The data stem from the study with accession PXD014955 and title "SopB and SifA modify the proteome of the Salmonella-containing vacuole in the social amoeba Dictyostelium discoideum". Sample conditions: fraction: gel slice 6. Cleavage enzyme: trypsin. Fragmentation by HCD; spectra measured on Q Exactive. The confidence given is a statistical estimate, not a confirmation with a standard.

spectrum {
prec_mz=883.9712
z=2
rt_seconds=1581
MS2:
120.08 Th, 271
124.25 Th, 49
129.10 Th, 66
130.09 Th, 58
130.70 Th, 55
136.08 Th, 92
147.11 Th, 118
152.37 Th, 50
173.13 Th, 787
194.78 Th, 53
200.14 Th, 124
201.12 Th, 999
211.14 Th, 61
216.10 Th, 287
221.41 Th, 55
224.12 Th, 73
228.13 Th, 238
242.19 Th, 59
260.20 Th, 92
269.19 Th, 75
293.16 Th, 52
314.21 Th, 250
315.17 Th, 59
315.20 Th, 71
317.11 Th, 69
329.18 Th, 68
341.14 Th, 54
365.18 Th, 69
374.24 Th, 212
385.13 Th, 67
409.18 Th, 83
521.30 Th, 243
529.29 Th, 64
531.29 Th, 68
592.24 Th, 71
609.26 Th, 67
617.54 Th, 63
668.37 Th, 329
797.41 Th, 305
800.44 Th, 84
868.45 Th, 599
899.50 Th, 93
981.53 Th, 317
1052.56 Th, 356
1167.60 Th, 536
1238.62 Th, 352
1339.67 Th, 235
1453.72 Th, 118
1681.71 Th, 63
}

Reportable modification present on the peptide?
Negative.

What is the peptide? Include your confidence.
SLLNTADALAEFFNIK
Conf.: very high, 99%
Other possibilities: none

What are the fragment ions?
147.11 (y1), 260.20 (y2), 374.24 (y3), 521.30 (y4), 668.37 (y5), 797.41 (y6), 868.45 (y7), 981.53 (y8), 1052.56 (y9), 1167.60 (y10), 1238.62 (y11), 1339.67 (y12), 1453.72 (y13), 201.12 (b2), 314.21 (b3), 529.29 (b5), 899.50 (b9), 129.10 (y1-H2O), 130.09 (y1-NH3), 242.19 (y2-H2O), 173.13 (a2), 200.14 (int. LN-CO), 216.10 (int. NT), 228.13 (int. LN), 329.18 (int. LNT), 409.18 (int. FFN), 120.08 (F immonium)

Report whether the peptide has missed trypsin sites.
There are none.